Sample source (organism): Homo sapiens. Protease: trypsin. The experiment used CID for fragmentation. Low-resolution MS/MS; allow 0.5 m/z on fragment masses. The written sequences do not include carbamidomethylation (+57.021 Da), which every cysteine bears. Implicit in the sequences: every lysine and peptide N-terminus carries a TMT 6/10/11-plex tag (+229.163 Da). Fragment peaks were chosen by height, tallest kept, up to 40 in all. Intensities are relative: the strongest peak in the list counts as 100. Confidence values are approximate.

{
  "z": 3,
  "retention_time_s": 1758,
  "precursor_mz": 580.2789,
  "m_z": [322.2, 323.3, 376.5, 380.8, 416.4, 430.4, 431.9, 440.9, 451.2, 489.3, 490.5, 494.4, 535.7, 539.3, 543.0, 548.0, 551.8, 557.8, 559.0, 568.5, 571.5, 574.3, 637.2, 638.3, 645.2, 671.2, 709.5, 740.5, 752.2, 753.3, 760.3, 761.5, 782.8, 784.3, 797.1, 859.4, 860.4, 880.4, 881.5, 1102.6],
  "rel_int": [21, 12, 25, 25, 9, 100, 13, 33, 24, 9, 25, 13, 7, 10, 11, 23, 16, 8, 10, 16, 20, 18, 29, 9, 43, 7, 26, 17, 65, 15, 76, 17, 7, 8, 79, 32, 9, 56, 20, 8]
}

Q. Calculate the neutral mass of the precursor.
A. Take the m/z, subtract 1.00728, multiply what remains by 3, and you get 1737.815 Da.

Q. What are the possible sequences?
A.
- SQEADVQDWEFR, probability 99%

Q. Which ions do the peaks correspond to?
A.
322.2 → y2
376.5 → y5++
380.8 → b5++
430.4 → b6++
431.9 → y6-H2O++
440.9 → y6++
451.2 → y3
490.5 → y7++
494.4 → b7++
548.0 → y8++
551.8 → b8++
574.3 → b3
637.2 → y4
638.3 → y4 isotope
645.2 → b9++ or b4
709.5 → b10++
752.2 → y5
753.3 → y5 isotope
760.3 → b5
761.5 → b5 isotope
782.8 → b11++
859.4 → b6
860.4 → b6 isotope
880.4 → y6
881.5 → y6 isotope
1102.6 → b8

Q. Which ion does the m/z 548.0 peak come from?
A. At m/z 548.0: y8++, corresponding to the last 8 residues (DVQDWEFR), charge 2+.

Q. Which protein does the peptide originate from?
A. 182 kDa tankyrase-1-binding protein (TNKS1BP1, Q9C0C2), residues 836 to 847.

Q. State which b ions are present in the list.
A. b3, b5, b6, b7, b8, b10 and b11.

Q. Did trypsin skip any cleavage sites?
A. Missed cleavages: none.